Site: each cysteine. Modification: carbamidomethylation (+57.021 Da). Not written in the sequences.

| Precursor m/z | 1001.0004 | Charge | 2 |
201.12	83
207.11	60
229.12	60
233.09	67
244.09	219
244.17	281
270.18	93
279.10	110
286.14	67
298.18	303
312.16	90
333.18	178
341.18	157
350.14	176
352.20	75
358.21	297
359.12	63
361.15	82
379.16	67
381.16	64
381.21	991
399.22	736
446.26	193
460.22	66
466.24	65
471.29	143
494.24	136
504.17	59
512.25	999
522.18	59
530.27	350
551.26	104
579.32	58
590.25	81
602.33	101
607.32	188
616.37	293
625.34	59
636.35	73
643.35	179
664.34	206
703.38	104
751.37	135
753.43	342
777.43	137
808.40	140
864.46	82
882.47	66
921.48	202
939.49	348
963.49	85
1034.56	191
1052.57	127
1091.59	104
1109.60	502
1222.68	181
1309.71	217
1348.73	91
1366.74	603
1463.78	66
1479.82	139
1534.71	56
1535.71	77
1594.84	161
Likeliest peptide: GDAYDLGSLGLGEHGILGEK
How sure: 99%
Monoisotopic mass: 1999.9851 Da | Precursor error: +0.6 ppm | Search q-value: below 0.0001 | Protein: Uncharacterized protein (g.35927, A0A1B6EI96) | Location: 169-188 | Neutral mass: 1999.986 Da
Labelled peaks:
mz,ion
244.09,b3
286.14,int(DLG)
333.18,y3
350.14,int(DAY)
381.16,int(GEHG)
446.26,y4
504.17,b5-H2O
522.18,b5
616.37,y6
753.43,y7
864.46,y8-H2O
882.47,y8
921.48,y9-H2O
939.49,y9
963.49,y19-H2O²⁺
1034.56,y10-H2O
1052.57,y10
1091.59,y11-H2O
1109.60,y11
1222.68,y12
1309.71,y13
1348.73,y14-H2O
1366.74,y14
1479.82,y15
1594.84,y16

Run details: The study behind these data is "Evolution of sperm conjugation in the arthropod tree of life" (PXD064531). Conditions of this sample: organism: Cuerna striata; material: spermatostyles (pooled from several males); extract: SDS-PAGE gel slice, in-gel tryptic digest; fraction: gel slice 3. Proteolysis was carried out with trypsin. Mass spectrometer used: Orbitrap Fusion Lumos.